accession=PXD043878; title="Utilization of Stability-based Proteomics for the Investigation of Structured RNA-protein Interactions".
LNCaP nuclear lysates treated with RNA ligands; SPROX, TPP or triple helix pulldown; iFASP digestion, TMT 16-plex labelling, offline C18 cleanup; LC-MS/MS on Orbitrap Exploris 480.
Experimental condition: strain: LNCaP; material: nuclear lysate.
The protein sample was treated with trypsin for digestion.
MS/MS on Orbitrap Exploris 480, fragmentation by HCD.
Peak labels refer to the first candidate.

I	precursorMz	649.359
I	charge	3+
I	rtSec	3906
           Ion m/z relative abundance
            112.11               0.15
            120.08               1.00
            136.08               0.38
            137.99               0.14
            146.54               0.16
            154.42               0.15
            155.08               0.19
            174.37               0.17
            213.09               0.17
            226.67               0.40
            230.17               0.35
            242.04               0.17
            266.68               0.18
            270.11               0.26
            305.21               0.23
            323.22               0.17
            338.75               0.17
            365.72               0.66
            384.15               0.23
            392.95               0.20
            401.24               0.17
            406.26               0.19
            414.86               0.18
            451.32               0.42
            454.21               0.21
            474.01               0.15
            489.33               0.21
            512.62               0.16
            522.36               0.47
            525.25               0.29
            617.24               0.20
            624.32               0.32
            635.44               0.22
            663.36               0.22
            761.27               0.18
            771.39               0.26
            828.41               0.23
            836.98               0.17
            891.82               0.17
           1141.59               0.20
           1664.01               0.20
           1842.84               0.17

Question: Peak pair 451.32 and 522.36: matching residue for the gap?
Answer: gap=71.04; residue=alanine (A); residue mass=71.04

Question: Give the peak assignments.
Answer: y1 +K(tmtpro) (451.32); y2 +A (522.36); y3 +L (635.44); b1 +(tmtpro)-C(mmts) (454.21); b2 +A (525.25); b3 +V (624.32); b4 +F (771.39); b5 +G (828.41); GPD internal (270.11); Imm-F (120.08); tag ion (305.21)

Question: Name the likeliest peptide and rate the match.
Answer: (tmtpro)-C(mmts)AVFGPDGTLLAK(tmtpro) - 0.99

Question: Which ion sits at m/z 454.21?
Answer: m/z: 454.21 | Ion: b1 | Description: the first residue (C), charge 1+

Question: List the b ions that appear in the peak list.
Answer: b1, b2, b3, b4 and b5.

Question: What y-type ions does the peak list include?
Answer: y1, y2 and y3.